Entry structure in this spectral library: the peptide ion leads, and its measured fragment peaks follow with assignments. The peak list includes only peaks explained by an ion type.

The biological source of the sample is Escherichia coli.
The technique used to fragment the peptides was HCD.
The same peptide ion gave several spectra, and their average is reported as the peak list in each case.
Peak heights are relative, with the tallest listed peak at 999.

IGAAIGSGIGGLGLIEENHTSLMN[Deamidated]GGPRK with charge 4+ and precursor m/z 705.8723
-----
200.104 (Intensität 251) "internal GAA"
242.151 (Intensität 506) "b3"
257.659 (Intensität 81) "y5^2"
398.283 (Intensität 168) "a5"
426.272 (Intensität 150) "b5"
514.314 (Intensität 999) "y5"
599.806 (Intensität 88) "y11^2"
609.337 (Intensität 207) "b8-H2O"
629.339 (Intensität 536) "y6"
656.826 (Intensität 123) "y12^2"
712.834 (Intensität 100) "y13-NH3^2"
721.349 (Intensität 179) "y13^2"
760.379 (Intensität 254) "y7"
776.864 (Intensität 244) "y14-H2O^2"
777.370 (Intensität 259) "y14-H2O^2 isotope"
785.870 (Intensität 541) "y14^2"
833.406 (Intensität 134) "y15-H2O^2"
833.905 (Intensität 160) "y15-NH3^2"
836.466 (Intensität 186) "b11-H2O"
842.413 (Intensität 725) "y15^2"
873.462 (Intensität 108) "y8"
898.954 (Intensität 196) "y16^2"
918.461 (Intensität 162) "y17-H2O^2"
918.957 (Intensität 219) "y17-NH3^2"
927.466 (Intensität 970) "y17^2"
960.503 (Intensität 619) "y9"
984.008 (Intensität 129) "y18^2"
1006.570 (Intensität 119) "b13-H2O"
1012.520 (Intensität 244) "y19^2"
1024.582 (Intensität 186) "b13"
1032.024 (Intensität 141) "y20-H2O^2"
1032.523 (Intensität 229) "y20-NH3^2"
1041.030 (Intensität 881) "y20^2"
1061.545 (Intensität 307) "y10"
1198.118 (Intensität 116) "y24^2"
1198.611 (Intensität 285) "y11"
1312.646 (Intensität 108) "y12"
1570.735 (Intensität 115) "y14"
-----
Reliability: 99%

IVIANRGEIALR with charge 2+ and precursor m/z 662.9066
-----
175.120 (Intensität 999) "y1"
185.166 (Intensität 723) "a2"
213.161 (Intensität 537) "b2"
271.179 (Intensität 93) "y2-NH3"
472.329 (Intensität 177) "y4"
548.320 (Intensität 158) "y10-NH3^2"
556.831 (Intensität 159) "y10^2"
557.326 (Intensität 200) "y10^2 isotope"
658.396 (Intensität 128) "y6"
814.486 (Intensität 366) "y7"
853.494 (Intensität 189) "b8"
911.513 (Intensität 102) "y8-NH3"
982.548 (Intensität 215) "y9-NH3"
1037.623 (Intensität 138) "b10"
1095.636 (Intensität 246) "y10-NH3"
1112.654 (Intensität 168) "y10"
1122.721 (Intensität 110) "a11"
1150.711 (Intensität 194) "b11"
-----
Reliability: 99%

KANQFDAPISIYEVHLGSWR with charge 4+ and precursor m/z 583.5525
-----
110.070 (Intensität 244) "H immonium"
120.079 (Intensität 580) "F immonium"
136.074 (Intensität 737) "Y immonium"
175.117 (Intensität 178) "y1"
505.248 (Intensität 434) "y4"
573.782 (Intensität 531) "y9^2"
618.328 (Intensität 406) "y5"
673.841 (Intensität 675) "y11^2"
704.330 (Intensität 509) "b6"
755.388 (Intensität 515) "y6"
775.366 (Intensität 999) "b7"
983.500 (Intensität 342) "y8"
1146.559 (Intensität 393) "y9"
-----
Reliability: 99%

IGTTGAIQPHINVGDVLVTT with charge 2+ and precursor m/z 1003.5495
-----
171.113 (Intensität 128) "b2"
173.128 (Intensität 147) "internal VT-CO"
201.123 (Intensität 378) "internal VT"
203.102 (Intensität 311) "y2-H2O"
221.113 (Intensität 441) "y2"
230.113 (Intensität 114) "internal TGA"
235.119 (Intensität 113) "internal PH"
272.157 (Intensität 106) "b3"
343.198 (Intensität 108) "internal TGAI"
355.200 (Intensität 186) "b4-H2O"
385.208 (Intensität 103) "internal GDVL"
483.256 (Intensität 408) "b6-H2O"
501.267 (Intensität 284) "b6"
561.318 (Intensität 158) "internal PHINV"
596.342 (Intensität 189) "b7-H2O"
614.352 (Intensität 137) "b7"
651.854 (Intensität 166) "b13^2"
724.398 (Intensität 188) "b8-H2O"
728.881 (Intensität 315) "b15-H2O^2"
737.885 (Intensität 999) "b15^2"
742.408 (Intensität 239) "b8"
778.415 (Intensität 317) "b16-H2O^2"
787.418 (Intensität 496) "b16^2"
976.524 (Intensität 131) "b10"
1089.601 (Intensität 139) "b11"
1203.635 (Intensität 189) "b12"
1302.708 (Intensität 139) "b13"
1474.758 (Intensität 163) "b15"
1573.835 (Intensität 199) "b16"
1686.918 (Intensität 117) "b17"
-----
Reliability: 99%